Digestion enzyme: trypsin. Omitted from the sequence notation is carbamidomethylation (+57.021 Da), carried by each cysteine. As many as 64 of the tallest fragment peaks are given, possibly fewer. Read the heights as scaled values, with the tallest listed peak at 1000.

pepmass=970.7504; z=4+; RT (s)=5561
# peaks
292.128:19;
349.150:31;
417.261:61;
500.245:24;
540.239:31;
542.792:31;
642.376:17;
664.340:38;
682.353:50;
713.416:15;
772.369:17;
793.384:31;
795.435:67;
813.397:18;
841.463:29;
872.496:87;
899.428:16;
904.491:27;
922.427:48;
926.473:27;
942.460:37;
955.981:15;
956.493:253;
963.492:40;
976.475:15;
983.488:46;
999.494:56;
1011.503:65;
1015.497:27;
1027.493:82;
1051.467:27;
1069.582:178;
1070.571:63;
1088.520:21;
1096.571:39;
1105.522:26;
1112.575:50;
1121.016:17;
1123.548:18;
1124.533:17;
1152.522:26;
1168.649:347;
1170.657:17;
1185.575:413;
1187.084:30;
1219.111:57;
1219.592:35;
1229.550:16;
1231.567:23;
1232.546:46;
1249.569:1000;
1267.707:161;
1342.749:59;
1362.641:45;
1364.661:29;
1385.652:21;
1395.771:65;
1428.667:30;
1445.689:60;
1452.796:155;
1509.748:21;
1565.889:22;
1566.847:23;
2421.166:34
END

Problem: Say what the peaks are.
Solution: 664.340: y5, 793.384: y6, 922.427: y7, 1051.467: y8, 1152.522: y9, 1249.569: y10, 1362.641: y11, 1509.748: y12, 417.261: b3, 642.376: b5, 713.416: b6, 841.463: b7, 956.493: b8, 1069.582: b9, 1168.649: b10, 1267.707: b11, 1395.771: b12, 1452.796: b13, 1565.889: b14, 1088.520: y9-CH4SO, 1185.575: y10-CH4SO, 1231.567: y10-H2O, 1232.546: y10-NH3, 1105.522: y18-H2O^2, 292.128: internal YQ, 349.150: internal GYQ, 540.239: internal PQAQD

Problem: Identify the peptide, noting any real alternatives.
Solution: RIFPQAQDIVVQGISEQLGYQFIPTEEETQM(ox)LR - 0.99

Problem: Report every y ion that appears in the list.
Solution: y5, y6, y7, y8, y9, y10, y11 and y12.